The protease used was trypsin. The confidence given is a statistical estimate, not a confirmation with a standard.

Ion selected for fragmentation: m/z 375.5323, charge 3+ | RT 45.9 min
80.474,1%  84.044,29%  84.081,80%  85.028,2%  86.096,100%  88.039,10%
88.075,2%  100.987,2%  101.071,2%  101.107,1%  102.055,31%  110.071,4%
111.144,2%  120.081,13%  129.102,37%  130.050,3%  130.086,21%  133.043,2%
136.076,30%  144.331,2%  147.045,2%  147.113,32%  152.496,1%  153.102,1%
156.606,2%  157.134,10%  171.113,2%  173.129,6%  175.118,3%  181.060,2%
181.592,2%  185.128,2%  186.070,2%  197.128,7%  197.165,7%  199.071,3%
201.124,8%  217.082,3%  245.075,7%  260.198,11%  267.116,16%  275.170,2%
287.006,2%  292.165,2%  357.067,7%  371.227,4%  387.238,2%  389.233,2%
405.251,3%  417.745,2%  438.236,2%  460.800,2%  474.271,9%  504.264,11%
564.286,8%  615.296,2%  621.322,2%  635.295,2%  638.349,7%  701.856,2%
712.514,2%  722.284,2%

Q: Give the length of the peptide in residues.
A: Its length is 9 residues.

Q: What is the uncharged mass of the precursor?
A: 1123.575 Da, found by subtracting 1.00728 from the m/z and multiplying the difference by 3.

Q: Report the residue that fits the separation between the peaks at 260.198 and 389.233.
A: Gap of 129.035 observed, consistent with residue mass 129.043 for glutamate (E).

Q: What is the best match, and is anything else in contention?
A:
* KYLSEDEIK, near certain

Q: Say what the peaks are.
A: imm(L/I) 86.096, imm(K-NH3) 84.081, y1-H2O 129.102, y1 147.113, imm(E) 102.055, imm(Y) 136.076, imm(E-H2O) 84.044, y1-NH3 130.086, y2 260.198, y4 504.264, imm(D) 88.039, b4-H2O 474.271, int(LS) 201.124, int(ED) 245.075, int(LS-CO) 173.129, y3-H2O 371.227, b3 405.251, int(SE) 217.082, int(SE-H2O) 199.071, y5-H2O 615.296, b5 621.322, b3-H2O 387.238, b2 292.165, y3 389.233, a1 101.107